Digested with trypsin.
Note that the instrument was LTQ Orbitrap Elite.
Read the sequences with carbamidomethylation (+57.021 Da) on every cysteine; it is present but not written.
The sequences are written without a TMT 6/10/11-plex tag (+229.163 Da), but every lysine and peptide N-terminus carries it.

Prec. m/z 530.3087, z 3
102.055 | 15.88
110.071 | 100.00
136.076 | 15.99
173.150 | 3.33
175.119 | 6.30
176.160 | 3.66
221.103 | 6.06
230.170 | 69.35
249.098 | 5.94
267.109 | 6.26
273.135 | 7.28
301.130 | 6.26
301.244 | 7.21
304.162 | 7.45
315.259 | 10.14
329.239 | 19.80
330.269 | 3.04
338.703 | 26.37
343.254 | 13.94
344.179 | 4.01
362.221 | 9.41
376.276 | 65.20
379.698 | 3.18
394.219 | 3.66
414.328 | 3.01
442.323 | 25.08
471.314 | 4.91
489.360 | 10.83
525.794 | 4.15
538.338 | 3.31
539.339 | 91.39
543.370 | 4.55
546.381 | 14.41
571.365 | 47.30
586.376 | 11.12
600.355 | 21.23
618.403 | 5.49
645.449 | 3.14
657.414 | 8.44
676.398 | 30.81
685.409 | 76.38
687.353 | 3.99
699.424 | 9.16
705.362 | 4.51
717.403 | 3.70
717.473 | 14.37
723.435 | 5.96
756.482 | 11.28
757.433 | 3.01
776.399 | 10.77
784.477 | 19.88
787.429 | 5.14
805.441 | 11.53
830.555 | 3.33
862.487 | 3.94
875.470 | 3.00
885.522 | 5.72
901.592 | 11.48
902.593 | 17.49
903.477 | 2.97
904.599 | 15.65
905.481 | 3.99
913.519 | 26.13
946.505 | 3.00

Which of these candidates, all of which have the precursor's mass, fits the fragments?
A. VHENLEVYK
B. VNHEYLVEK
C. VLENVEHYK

Best fit: C

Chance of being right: 99%
Peak annotations: 102.055 imm E, 110.071 imm H, 136.076 imm Y, 230.170 tag ion, 249.098 int. EH-H2O, 267.109 int. EH, 273.135 int. HY-CO, 301.130 int. HY, 301.244 a1, 329.239 b1, 338.703 y3^2+, 376.276 y1, 394.219 y4-H2O^2+, 414.328 a2, 442.323 b2, 525.794 b7^2+, 539.339 y2, 543.370 a3, 571.365 b3, 657.414 a4, 676.398 y3, 685.409 b4, 756.482 a5, 784.477 b5, 787.429 y4-H2O, 805.441 y4, 885.522 a6, 913.519 b6